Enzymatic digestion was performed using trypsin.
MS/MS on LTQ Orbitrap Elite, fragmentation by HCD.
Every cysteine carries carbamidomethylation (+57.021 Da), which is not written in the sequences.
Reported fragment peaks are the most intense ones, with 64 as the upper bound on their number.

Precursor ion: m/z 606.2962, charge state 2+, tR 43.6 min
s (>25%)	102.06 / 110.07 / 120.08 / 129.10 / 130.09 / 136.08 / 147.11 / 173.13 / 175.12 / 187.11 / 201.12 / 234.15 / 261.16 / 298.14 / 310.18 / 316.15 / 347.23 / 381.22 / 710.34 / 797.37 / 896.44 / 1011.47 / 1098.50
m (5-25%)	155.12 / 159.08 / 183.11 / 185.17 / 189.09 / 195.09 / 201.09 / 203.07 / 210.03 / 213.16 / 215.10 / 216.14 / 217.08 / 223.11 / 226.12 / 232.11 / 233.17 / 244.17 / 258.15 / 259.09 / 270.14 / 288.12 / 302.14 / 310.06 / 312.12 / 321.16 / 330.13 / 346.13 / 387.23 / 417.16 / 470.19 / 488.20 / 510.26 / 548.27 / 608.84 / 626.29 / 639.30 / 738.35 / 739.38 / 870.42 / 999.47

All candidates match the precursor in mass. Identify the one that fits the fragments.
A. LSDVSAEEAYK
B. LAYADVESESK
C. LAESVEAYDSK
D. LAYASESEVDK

Which one? A, LSDVSAEEAYK.

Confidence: secure
What each peak is: 102.06: immonium E, 129.10: y1-H2O, 130.09: y1-NH3, 136.08: immonium Y, 147.11: y1, 159.08: internal-SA, 173.13: a2, 183.11: b2-H2O, 187.11: internal-VS, 201.09: internal-AE, 201.12: b2, 203.07: internal-SD, 215.10: internal-DV, 258.15: internal-VSA, 259.09: internal-EE, 288.12: internal-SAE, 298.14: b3-H2O, 302.14: internal-SDV, 310.18: y2, 312.12: internal-AEE-H2O, 316.15: b3, 330.13: internal-AEE, 381.22: y3, 417.16: internal-SAEE, 510.26: y4, 639.30: y5, 710.34: y6, 797.37: y7, 896.44: y8, 1011.47: y9, 1098.50: y10